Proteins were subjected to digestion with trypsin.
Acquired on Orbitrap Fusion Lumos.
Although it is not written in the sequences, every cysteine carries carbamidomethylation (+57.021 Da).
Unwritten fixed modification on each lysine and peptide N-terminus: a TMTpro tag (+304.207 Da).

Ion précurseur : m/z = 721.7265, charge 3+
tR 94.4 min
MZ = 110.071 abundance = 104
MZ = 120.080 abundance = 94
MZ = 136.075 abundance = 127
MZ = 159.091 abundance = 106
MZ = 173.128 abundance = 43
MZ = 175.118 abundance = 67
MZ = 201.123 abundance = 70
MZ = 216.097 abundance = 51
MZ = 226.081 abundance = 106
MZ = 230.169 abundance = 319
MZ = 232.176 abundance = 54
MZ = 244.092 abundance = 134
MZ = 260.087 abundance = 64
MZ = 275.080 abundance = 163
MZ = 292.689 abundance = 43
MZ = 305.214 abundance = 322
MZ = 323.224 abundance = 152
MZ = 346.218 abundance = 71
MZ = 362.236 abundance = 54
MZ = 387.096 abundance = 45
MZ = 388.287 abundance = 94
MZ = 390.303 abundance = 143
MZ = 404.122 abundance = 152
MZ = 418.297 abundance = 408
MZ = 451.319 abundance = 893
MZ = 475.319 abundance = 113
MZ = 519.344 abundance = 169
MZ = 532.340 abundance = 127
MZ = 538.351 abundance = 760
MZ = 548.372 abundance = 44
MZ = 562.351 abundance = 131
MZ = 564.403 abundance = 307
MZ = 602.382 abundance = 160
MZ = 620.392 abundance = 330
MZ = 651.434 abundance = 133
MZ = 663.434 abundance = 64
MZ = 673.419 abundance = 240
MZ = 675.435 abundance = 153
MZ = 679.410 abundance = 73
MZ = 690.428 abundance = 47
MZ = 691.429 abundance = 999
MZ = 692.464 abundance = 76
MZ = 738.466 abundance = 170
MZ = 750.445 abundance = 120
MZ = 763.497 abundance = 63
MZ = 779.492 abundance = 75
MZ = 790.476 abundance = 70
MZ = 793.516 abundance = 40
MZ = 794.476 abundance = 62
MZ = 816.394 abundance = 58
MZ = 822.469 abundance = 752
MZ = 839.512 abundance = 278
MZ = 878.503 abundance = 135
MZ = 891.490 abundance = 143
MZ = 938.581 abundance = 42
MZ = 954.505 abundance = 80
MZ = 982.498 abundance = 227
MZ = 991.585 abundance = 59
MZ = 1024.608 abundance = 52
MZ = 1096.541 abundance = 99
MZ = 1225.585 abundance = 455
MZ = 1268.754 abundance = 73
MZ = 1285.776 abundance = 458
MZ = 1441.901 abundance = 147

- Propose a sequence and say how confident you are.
  LTTAMCNEVTSLSK
Confidence in the match: secure

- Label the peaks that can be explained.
  m/z 173.128: internal VT-CO
m/z 201.123: internal VT
m/z 216.097: internal NE-CO
m/z 226.081: internal NE-H2O
m/z 244.092: internal NE
m/z 275.080: internal CN
m/z 305.214: tag ion
m/z 390.303: a1
m/z 404.122: internal CNE
m/z 418.297: b1
m/z 451.319: y1
m/z 519.344: b2
m/z 538.351: y2
m/z 602.382: b3-H2O
m/z 620.392: b3
m/z 651.434: y3
m/z 663.434: a4
m/z 673.419: b4-H2O
m/z 691.429: b4
m/z 738.466: y4
m/z 794.476: a5
m/z 822.469: b5
m/z 839.512: y5
m/z 938.581: y6
m/z 954.505: a6
m/z 982.498: b6
m/z 1096.541: b7
m/z 1225.585: b8